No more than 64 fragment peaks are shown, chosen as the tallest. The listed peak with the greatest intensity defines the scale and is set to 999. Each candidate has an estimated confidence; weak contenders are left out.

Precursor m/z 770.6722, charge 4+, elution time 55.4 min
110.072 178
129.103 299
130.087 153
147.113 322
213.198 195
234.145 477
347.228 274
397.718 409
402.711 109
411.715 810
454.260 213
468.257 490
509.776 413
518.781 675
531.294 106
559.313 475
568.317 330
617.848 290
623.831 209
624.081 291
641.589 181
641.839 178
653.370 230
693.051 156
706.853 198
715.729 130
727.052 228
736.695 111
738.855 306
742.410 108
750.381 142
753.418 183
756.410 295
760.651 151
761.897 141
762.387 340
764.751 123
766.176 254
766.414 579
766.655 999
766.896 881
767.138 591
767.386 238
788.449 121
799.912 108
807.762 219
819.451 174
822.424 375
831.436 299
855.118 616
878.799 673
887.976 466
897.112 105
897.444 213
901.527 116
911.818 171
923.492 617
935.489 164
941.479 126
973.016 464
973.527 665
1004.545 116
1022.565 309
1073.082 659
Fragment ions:
110.072	immonium H
129.103	y1-H2O
130.087	y1-NH3
147.113	y1
234.145	y2
347.228	y3
402.711	b7-H2O++
411.715	b7++
468.257	b8++
509.776	b9-H2O++
518.781	b9++
559.313	b10-H2O++
568.317	b10++
617.848	b11++
653.370	b12++
715.729	y21+++
727.052	b20+++
753.418	y22+++
756.410	b14-H2O++
764.751	b21+++
766.176	precursor-H2O++++
766.414	precursor-NH3++++
788.449	y8
807.762	b22+++
819.451	y16++
822.424	b7
831.436	b23+++
855.118	b24+++
878.799	b25+++
887.976	y17++
901.527	y9
911.818	b26+++
923.492	y18++
973.016	y19++
1004.545	y10
1022.565	y20++
1073.082	y21++
ID: IERQGTHITVVAHSRPVGHCLEAAAVLSK 99%
Calculated monoisotopic mass: 3078.6509 Da
Precursor error: +2.9 ppm
Explained intensity: 63%
Bond coverage: 17 of 28
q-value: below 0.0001
From protein: Pyruvate dehydrogenase E1 component subunit beta, mitochondrial (Pdhb, Q9D051)
Residues: 230-258
Species: Mus musculus
Order taken from the database: I1-H7, S14-H19

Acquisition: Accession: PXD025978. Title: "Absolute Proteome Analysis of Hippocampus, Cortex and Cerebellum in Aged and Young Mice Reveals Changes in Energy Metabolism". The sample under study is from Mus musculus. Sample conditions: strain: C57BL/10J; extract: SDS lysate, MED FASP LysC and trypsin digest. Digestion: trypsin. These are HCD spectra acquired on Q Exactive HF.